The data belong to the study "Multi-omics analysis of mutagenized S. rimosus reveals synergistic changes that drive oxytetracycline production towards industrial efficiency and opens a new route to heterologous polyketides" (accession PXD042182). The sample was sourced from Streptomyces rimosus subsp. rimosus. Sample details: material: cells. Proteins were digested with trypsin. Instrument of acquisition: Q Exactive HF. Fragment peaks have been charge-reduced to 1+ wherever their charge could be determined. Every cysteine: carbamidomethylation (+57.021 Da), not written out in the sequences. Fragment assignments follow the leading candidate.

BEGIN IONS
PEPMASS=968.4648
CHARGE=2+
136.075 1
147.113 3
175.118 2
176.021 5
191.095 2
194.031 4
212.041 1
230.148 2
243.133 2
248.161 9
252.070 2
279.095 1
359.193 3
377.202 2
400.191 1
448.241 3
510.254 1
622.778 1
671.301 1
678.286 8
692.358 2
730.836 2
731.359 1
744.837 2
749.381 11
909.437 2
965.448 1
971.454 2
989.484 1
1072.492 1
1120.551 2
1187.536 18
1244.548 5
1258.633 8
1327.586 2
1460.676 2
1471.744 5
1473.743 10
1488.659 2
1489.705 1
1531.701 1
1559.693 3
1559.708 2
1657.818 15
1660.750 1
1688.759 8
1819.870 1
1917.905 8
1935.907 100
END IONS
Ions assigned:
- y1+ +K, 147.113
- y2+ +T, 248.161
- y3+ +E, 377.202
- y4+ +A, 448.241
- y6+ +PF, 692.358
- y7+ +G, 749.381
- y9+ +TD, 965.448
- y12+ +PPV, 1258.633
- y14+ +GR, 1471.744
- y16+ +GE, 1657.818
- b2+ +YD, 279.095
- b6+, 678.286
- b9+ +PPV, 971.454
- b10+ +T, 1072.492
- b11+ +D, 1187.536
- b12+ +G, 1244.548
- b12++, 622.778
- b13++ +P, 671.301
- b14+ +F, 1488.659
- b14++, 744.837
- b15+ +A, 1559.708
- b16+ +E, 1688.759
- y2-H2O+, 230.148
- y3-H2O+, 359.193
- y7-H2O+, 731.359
- a14+, 1460.676
- a16+, 1660.750
- prec+, 1935.907
- int GEGR, 400.191
- int PPVTD, 510.254
- Imm-Y, 136.075
Sequences that fit:
1. YDGEGRPPVTDGPFAETK, probable
Modified residues: none
Elemental formula: C85H126N22O30
Precursor mass error: +7.2 ppm
Intensity explained: 82%
Backbone bonds with an ion: 12 of 17
From protein: YCII-related domain protein (SRIMR7_36490, A0ABY3ZBH7)
Position in protein: 65-82
Species: Streptomyces rimosus
Measured neutral mass: 1934.915 Da